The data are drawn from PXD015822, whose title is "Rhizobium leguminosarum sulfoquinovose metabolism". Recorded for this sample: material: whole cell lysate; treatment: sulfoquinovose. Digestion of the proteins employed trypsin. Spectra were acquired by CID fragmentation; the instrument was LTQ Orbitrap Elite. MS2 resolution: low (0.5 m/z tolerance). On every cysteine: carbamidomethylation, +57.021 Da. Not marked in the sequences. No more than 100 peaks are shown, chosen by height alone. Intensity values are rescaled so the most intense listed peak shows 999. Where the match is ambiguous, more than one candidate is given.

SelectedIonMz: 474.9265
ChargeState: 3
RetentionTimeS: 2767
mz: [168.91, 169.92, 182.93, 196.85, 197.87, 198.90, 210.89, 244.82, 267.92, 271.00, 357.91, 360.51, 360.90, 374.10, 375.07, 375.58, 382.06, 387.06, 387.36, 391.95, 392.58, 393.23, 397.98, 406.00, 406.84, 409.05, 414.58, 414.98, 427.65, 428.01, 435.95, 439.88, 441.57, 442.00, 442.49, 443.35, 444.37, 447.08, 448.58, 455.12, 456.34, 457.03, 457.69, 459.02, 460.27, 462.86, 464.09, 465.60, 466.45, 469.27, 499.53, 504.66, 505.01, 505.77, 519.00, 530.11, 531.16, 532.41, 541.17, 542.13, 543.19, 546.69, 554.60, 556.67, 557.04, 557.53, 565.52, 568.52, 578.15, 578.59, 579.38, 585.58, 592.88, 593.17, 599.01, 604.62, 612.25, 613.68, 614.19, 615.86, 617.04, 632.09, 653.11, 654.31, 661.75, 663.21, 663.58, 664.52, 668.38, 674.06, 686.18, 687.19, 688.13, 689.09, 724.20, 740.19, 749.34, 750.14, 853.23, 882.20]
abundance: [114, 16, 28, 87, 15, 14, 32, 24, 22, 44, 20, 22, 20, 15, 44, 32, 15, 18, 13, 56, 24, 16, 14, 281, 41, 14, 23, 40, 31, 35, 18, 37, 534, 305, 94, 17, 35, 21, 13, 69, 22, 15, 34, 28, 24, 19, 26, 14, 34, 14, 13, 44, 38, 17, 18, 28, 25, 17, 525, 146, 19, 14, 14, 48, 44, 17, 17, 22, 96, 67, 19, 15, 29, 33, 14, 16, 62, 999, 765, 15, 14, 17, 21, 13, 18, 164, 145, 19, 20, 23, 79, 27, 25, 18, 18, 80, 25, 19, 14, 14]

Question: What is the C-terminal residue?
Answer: Residue: arginine (R).

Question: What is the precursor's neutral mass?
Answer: The neutral mass is 1421.758 Da, from (m/z − 1.00728) × 3.

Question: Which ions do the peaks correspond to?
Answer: 613.68 is y11^2, 441.57 is b8^2, 541.17 is y5, 406.00 is b7^2, 663.21 is y12^2, 542.13 is y5+i, 168.91 is a2, 578.15 is y10^2, 196.85 is b2, 455.12 is y8^2, 612.25 is y6, 504.66 is y9^2, 375.07 is y7^2, 414.98 is b4, 749.34 is y7, 674.06 is b6, 267.92 is b3

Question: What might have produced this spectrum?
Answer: PVAFVCHAPGVLR (0.99)

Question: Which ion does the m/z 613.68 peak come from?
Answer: m/z: 613.68 | Ion: y11^2 | Description: the last 11 residues (AFVCHAPGVLR), charge 2+

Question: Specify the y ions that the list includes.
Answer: y5, y6, y7, y8, y9, y10, y11 and y12.

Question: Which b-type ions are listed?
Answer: b2, b3, b4, b6, b7 and b8.

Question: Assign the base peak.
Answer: At m/z 613.68 the ion is y11^2, which denotes the last 11 residues (AFVCHAPGVLR), charge 2+.